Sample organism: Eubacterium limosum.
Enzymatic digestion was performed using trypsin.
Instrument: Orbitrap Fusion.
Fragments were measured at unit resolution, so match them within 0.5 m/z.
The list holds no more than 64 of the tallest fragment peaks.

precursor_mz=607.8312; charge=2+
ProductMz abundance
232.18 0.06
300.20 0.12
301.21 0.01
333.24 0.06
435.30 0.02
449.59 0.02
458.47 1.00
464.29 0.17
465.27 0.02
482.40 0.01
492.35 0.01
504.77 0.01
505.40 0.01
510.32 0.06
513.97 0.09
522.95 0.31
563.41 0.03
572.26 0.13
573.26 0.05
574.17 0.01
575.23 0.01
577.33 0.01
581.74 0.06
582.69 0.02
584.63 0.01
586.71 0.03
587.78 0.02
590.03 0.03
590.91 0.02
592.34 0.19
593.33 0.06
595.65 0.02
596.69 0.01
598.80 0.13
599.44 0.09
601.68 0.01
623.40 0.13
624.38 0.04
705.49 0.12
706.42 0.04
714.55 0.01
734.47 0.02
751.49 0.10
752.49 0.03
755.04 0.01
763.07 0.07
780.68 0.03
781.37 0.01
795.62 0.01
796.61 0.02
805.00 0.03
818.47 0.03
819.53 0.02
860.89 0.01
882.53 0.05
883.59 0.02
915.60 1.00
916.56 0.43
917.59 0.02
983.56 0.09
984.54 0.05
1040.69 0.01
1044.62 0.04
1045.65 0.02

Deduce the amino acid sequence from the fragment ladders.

The precursor ion at m/z 607.8312 carries charge 2+, so its neutral mass is 1213.648 Da.

y ladder (C-terminus first), start = water + proton (19.018):
y2 232.18: +213.16 = a gap, perhaps G + R, or N + V
y3 333.24: +101.06 = T
y4 464.29: +131.05 = M
y5 592.34: +128.05 = K/Q
y6 705.49: +113.15 = L/I
y7 818.47: +112.98 = L/I
y8 915.60: +97.13 = P
y9 1044.62: +129.02 = E
How far from the last y ion to MH+? 170.04 = a gap, perhaps A + V, or G + L/I

The b ions, taken from the N-terminus, build up from a proton (1.007):
b ion 300.20: +299.19 = a gap, perhaps L/I + W
b ion 510.32: +210.12 = a gap, perhaps L/I + P
b ion 623.40: +113.08 = L/I
b ion 751.49: +128.09 = K/Q
b ion 882.53: +131.04 = M
b ion 983.56: +101.03 = T
Gap from the last b ion to MH+ - H2O: 213.08 = a gap, perhaps G + R, or N + V

Partial sequence: <170.04>EPLL(K/Q)MT<213.16>. L = Leu or Ile.

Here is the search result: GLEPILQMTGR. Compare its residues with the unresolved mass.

170.04 Da is GL, whose residues add up to 170.106.
213.16 Da is GR, whose residues add up to 213.123.
Whole peptide: calculated 1213.649 Da, measured 1213.648.

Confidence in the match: high, 99%
Peak identities:
y2	232.18
b3	300.20
y3	333.24
y8(2+)	458.47
y4	464.29
y4 M+1	465.27
b5	510.32
y9-H2O(2+)	513.97
y9(2+)	522.95
y5	592.34
y5 M+1	593.33
prec-H2O(2+)	598.80
b6	623.40
b6 M+1	624.38
y6	705.49
y6 M+1	706.42
b7	751.49
b7 M+1	752.49
y7	818.47
y7 M+1	819.53
b8	882.53
b8 M+1	883.59
y8	915.60
y8 M+1	916.56
b9	983.56
b9 M+1	984.54
y9	1044.62
y9 M+1	1045.65